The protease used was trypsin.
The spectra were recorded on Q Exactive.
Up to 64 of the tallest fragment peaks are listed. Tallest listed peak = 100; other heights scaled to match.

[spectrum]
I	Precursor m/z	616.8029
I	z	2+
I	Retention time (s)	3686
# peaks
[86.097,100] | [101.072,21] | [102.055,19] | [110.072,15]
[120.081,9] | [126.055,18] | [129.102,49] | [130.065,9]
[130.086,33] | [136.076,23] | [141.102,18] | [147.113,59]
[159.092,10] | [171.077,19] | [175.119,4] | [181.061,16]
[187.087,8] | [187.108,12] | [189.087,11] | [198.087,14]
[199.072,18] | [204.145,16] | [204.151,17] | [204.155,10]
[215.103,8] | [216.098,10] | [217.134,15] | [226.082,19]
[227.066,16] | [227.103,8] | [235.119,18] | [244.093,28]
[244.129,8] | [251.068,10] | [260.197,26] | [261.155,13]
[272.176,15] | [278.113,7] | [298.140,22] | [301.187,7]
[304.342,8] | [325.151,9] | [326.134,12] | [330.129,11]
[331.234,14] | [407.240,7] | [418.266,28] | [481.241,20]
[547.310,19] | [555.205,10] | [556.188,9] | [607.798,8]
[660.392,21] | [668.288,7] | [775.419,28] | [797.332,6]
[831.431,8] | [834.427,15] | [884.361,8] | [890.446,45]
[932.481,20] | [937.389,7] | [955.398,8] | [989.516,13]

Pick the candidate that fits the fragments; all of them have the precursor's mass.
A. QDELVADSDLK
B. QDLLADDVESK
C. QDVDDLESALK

Select C (QDVDDLESALK).

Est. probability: 99%
Annotation: 86.097 (immonium L/I), 101.072 (a1), 102.055 (immonium E), 129.102 (y1-H2O), 130.086 (y1-NH3), 147.113 (y1), 187.108 (int. DV-CO), 215.103 (int. DV), 216.098 (a2), 226.082 (b2-H2O), 227.066 (b2-NH3), 244.093 (b2), 260.197 (y2), 325.151 (b3-H2O), 326.134 (b3-NH3), 330.129 (int. DVD), 331.234 (y3), 418.266 (y4), 547.310 (y5), 555.205 (b5-H2O), 556.188 (b5-NH3), 607.798 (parent-H2O^2), 660.392 (y6), 668.288 (b6-H2O), 775.419 (y7), 797.332 (b7-H2O), 884.361 (b8-H2O), 890.446 (y8), 955.398 (b9-H2O), 989.516 (y9)